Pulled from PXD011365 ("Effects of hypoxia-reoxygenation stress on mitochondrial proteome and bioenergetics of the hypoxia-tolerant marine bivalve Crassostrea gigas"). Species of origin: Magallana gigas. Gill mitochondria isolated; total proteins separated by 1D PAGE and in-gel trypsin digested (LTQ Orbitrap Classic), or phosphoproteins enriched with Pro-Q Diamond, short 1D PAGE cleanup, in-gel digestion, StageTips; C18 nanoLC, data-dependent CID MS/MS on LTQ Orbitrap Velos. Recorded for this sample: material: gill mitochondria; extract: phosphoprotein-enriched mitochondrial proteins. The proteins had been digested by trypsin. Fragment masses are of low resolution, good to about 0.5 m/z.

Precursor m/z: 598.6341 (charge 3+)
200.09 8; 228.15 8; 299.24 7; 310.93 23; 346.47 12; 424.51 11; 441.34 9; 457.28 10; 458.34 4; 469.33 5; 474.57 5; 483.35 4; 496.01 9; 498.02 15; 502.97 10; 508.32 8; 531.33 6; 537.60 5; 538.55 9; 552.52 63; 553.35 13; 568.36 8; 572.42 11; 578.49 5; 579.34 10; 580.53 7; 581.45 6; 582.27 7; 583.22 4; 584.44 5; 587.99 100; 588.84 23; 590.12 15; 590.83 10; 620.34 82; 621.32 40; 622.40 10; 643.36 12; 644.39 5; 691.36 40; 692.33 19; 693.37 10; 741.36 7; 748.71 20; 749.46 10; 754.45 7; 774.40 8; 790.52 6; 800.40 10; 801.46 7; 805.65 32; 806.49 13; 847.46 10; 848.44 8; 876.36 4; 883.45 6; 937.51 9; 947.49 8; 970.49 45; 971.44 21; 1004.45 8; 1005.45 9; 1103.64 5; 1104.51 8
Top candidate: AINPEAGFFGVAPGTSMK
How sure: 0.90
Modified residues: none | Precursor mass error: -0.7 ppm | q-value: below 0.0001 | Neutral mass: 1792.880 Da | Order taken from the database: A1-I2, P4-F8, P13-K18
Fragment annotation:
| m/z | ion |
|---|---|
| 587.99 | b(12)^2 |
| 620.34 | y(6) |
| 552.52 | b(11)^2 |
| 691.36 | y(7) |
| 621.32 | y(6) 13C |
| 805.65 | y(16)^2 |
| 310.93 | y(6)^2 |
| 748.71 | y(15)^2 |
| 692.33 | y(7) 13C |
| 498.02 | y(10)^2 |
| 346.47 | y(7)^2 |
| 424.51 | y(9)^2 |
| 800.40 | b(8) |
| 847.46 | y(9) |
| 590.83 | y(12)-H2O^2 |
| 502.97 | b(10)^2 |
| 947.49 | b(9) |
| 1004.45 | b(10) |
| 508.32 | b(5)-NH3 |
| 568.36 | a(6) |
| 299.24 | b(3) |
| 801.46 | b(8) 13C |
| 790.52 | y(8) |
| 1103.64 | b(11) |